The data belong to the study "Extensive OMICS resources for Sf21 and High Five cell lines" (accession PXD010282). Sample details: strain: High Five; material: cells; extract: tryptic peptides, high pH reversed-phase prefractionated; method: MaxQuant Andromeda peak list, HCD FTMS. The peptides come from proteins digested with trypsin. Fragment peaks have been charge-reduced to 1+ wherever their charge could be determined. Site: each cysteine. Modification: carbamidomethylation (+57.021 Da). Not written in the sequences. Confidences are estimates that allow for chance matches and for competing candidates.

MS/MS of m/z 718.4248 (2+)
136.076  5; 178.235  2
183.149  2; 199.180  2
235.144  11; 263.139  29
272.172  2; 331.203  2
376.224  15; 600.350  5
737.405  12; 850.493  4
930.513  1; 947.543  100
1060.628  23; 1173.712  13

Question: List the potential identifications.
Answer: YVILPLHSQIPR, 0.99

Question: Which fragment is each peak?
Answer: 272.172 -> y2; 600.350 -> y5; 737.405 -> y6; 850.493 -> y7; 947.543 -> y8; 1060.628 -> y9; 1173.712 -> y10; 263.139 -> b2; 376.224 -> b3; 930.513 -> y8-NH3; 235.144 -> a2; 136.076 -> Imm-Y